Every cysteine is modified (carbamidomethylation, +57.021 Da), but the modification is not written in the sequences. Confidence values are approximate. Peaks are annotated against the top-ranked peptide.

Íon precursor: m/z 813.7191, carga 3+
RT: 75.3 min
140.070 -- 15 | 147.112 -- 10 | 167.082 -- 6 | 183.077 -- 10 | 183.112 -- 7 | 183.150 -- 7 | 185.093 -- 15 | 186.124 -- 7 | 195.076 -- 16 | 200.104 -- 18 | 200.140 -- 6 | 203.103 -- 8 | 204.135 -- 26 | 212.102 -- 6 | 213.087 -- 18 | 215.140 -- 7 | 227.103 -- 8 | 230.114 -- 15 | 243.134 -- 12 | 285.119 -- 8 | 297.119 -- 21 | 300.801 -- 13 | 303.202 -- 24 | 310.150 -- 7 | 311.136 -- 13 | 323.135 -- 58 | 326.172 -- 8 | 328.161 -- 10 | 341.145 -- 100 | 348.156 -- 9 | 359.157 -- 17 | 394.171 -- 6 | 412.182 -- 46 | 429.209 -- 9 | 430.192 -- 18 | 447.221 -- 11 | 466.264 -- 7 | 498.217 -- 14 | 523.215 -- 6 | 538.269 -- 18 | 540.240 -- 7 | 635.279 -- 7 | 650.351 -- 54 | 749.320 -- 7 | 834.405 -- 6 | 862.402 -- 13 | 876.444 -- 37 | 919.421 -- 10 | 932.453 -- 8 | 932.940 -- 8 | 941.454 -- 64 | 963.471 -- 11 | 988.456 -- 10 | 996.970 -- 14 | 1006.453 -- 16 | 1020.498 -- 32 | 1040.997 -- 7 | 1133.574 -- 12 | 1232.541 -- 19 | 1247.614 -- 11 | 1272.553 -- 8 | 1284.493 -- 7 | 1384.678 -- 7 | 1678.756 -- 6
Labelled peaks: 147.112 y1, 204.135 y2, 303.202 y3, 466.264 y4, 650.351 y6, 876.444 y8, 963.471 y9, 1020.498 y10, 1133.574 y11, 1247.614 y12, 1384.678 y13, 941.454 y18 2+, 1040.997 y20 2+, 359.157 b3, 430.192 b4, 186.124 y2-H2O, 932.453 y18-H2O 2+, 932.940 y18-NH3 2+, 996.970 y19-NH3 2+, 213.087 b2-H2O, 341.145 b3-H2O, 412.182 b4-H2O, 540.240 b5-H2O, 203.103 a2, 167.082 int SP-H2O, 185.093 int SP, 200.104 int QA, 212.102 int TQ-H2O, 227.103 int PE, 230.114 int TQ, 326.172 int PLD, 328.161 int QAQ, 348.156 int PSY, 429.209 int TQAQ, 447.221 int PSYV, 498.217 int PLDGD, 635.279 int PLDGDH
Putative peptide: ETQAQPLDGDHNLGSPEPSYVGK - secure
PTMs: none
Mass error: +0.2 ppm
Matched intensity: 68%
Bonds covered: 14 of 22
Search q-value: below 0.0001
Protein: Peroxisomal membrane protein PEX16 (Pex16, A0A0G2JWT6)
Position in protein: 147-169
Neutral mass: 2438.135 Da

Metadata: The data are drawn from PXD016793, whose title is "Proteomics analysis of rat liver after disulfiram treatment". The sample was taken from Rattus norvegicus. Sample conditions: strain: Sprague-Dawley; material: liver; treatment: none (standard diet alone); dose: 0 mg/kg body weight; medium: standard diet; time: 12 weeks. Digestion protease: trypsin. How were the spectra acquired? On Q Exactive, using HCD.